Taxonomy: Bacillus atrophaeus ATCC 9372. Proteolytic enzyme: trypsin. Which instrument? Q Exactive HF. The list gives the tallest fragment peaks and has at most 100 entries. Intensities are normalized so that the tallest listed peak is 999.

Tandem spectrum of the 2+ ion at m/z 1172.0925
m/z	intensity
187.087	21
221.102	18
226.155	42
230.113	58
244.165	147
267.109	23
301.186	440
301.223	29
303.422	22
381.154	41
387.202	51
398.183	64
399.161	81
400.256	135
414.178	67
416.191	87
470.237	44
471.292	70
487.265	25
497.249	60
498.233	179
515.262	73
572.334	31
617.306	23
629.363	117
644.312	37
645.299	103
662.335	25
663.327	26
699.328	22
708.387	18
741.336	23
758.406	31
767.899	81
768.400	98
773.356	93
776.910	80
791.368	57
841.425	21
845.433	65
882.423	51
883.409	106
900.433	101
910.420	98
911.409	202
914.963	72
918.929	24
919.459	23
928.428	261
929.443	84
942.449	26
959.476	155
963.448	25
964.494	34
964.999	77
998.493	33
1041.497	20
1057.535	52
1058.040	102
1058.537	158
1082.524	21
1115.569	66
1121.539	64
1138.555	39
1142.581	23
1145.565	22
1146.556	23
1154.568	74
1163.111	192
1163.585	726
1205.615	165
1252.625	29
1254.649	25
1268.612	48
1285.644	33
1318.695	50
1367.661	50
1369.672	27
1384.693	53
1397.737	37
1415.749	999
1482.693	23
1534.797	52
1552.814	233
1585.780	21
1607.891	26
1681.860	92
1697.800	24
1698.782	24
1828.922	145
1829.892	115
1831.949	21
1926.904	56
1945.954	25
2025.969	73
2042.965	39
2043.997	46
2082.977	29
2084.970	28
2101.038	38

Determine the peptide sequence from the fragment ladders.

Neutral precursor mass: 2342.170 Da, from m/z 1172.0925 at charge 2+.

Reading from the C-terminal end, the y series starts at water plus a proton (19.018):
y2 244.165: +225.147 = possibly K + P (order not shown)
y3 301.186: +57.021 = G
y4 400.256: +99.070 = V
y5 471.292: +71.036 = A
y6 572.334: +101.042 = T
y7 629.363: +57.029 = G
y8 758.406: +129.043 = E
y9 845.433: +87.027 = S
y10 959.476: +114.043 = N
y11 1058.537: +99.061 = V
y12 1205.615: +147.078 = F
y13 1318.695: +113.080 = L/I
y14 1415.749: +97.054 = P
y15 1552.814: +137.065 = H
y16 1681.860: +129.046 = E
y17 1828.922: +147.062 = F
Subtract the last y ion from the whole peptide (MH+): 514.26 = an unassigned stretch

Series: b; read from: N-terminus; start: a proton (1.007):
b2 230.113: +229.106 = possibly Q + T (order not shown)
b3 416.191: +186.078 = W
b4 515.262: +99.071 = V
b5 662.335: +147.073 = F
b6 791.368: +129.033 = E
b7 928.428: +137.060 = H
b9 1138.555: +210.127 = possibly L/I + P (order not shown)
b11 1384.693: +246.138 = possibly F + V (order not shown)
b13 1585.780: +201.087 = possibly N + S (order not shown)

What the steps support is [gap 229.106]WVFEHPLFVNSEGTAVG[gap 225.147]; they leave the rest open. Any L could be I.

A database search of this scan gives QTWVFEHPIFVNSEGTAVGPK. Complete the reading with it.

QT weighs 229.106, for the gap of 229.106.
PK weighs 225.148, for the gap of 225.147.
The whole peptide comes to 2342.170 Da, against 2342.170 measured.

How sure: near certain
Marked peaks:
- 226.155: y2-H2O
- 230.113: b2
- 244.165: y2
- 267.109: int. EH
- 301.186: y3
- 387.202: int. TWV
- 398.183: b3-H2O
- 399.161: b3-NH3
- 400.256: y4
- 414.178: int. FEH
- 416.191: b3
- 471.292: y5
- 487.265: a4
- 497.249: b4-H2O
- 498.233: b4-NH3
- 515.262: b4
- 572.334: y6
- 629.363: y7
- 644.312: b5-H2O
- 645.299: b5-NH3
- 662.335: b5
- 708.387: y14++
- 758.406: y8
- 767.899: y15-H2O++
- 768.400: y15-NH3++
- 773.356: b6-H2O
- 776.910: y15++
- 791.368: b6
- 841.425: y16++
- 845.433: y9
- 900.433: a7
- 910.420: b7-H2O
- 911.409: b7-NH3
- 914.963: y17++
- 928.428: b7
- 942.449: y10-NH3
- 959.476: y10
- 963.448: b17-H2O++
- 964.494: y18++
- 964.999: y18++ M+1
- 1041.497: b19-H2O++
- 1057.535: y19++
- 1058.040: y19++ M+1
- 1058.537: y11
- 1121.539: b9-NH3
- 1138.555: b9
- 1163.585: p-NH3++
- 1205.615: y12
- 1268.612: b10-NH3
- 1285.644: b10
- 1318.695: y13
- 1367.661: b11-NH3
- 1384.693: b11
- 1397.737: y14-H2O
- 1415.749: y14
- 1534.797: y15-H2O
- 1552.814: y15
- 1585.780: b13
- 1681.860: y16
- 1697.800: b14-NH3
- 1828.922: y17
- 1926.904: b17-NH3
- 2025.969: b18-NH3
- 2042.965: b18
- 2082.977: b19-NH3